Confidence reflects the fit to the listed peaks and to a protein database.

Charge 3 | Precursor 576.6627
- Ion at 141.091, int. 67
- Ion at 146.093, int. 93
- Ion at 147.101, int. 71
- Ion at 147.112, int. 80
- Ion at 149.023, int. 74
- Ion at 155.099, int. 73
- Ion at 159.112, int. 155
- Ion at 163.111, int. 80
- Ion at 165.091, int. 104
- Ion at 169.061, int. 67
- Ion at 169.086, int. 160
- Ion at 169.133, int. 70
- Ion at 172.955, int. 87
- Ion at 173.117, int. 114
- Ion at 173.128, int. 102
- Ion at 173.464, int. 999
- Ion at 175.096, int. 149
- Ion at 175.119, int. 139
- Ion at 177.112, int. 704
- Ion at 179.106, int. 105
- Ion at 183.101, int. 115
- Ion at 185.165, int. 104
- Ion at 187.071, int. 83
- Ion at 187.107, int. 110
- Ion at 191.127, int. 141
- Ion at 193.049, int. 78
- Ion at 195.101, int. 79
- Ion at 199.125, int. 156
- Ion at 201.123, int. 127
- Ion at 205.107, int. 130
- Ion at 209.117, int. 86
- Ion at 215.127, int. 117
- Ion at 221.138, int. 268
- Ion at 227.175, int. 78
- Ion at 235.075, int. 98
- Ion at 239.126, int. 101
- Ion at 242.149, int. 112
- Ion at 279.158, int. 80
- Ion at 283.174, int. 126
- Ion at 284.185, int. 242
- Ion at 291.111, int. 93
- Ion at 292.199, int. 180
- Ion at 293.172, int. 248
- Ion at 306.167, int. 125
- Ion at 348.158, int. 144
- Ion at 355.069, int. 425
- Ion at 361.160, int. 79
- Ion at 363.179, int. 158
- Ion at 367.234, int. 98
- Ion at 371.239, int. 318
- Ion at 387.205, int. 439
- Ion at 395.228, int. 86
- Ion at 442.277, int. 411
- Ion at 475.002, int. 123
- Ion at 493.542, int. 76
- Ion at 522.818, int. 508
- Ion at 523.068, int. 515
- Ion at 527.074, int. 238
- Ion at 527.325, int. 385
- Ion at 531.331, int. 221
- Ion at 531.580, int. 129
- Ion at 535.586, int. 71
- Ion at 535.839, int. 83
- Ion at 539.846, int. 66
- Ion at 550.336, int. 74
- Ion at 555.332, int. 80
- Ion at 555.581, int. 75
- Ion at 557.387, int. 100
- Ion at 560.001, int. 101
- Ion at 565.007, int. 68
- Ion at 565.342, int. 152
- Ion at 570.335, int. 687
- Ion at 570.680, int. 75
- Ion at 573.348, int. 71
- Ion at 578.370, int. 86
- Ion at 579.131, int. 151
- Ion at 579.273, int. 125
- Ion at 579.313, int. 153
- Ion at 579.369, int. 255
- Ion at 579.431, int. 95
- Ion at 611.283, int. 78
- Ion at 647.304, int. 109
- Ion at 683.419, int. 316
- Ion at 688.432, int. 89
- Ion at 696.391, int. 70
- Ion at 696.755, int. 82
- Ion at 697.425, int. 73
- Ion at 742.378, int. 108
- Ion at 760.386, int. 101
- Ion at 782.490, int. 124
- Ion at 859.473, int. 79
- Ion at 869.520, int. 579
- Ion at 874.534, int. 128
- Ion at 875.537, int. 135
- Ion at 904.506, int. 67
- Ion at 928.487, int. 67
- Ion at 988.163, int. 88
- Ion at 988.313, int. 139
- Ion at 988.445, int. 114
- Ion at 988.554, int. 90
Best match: EGLLSM[Oxidation]LVSVLQAPVR, 99%
Calculated monoisotopic mass: 1726.9651 Da | Error: +0.7 ppm | Explained intensity: 22% | Backbone bonds with an ion: 10 of 15 | Precursor neutral mass: 1726.966 Da
Fragment annotation:
b(2)-H2O: 169.061
y(1): 175.119
b(2): 187.071
internal LSM[Oxidation]: 348.158
y(3): 371.239
b(4)-H2O: 395.228
y(4): 442.277
precursor-CH4SO^3: 555.332
y(5): 570.335
b(6): 647.304
y(6): 683.419
b(7)-CH4SO: 696.391
b(7)-H2O: 742.378
b(7): 760.386
y(7): 782.490
y(8): 869.520
b(9)-H2O: 928.487

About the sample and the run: The digestion used trypsin. Run on Orbitrap Fusion, fragmented with HCD.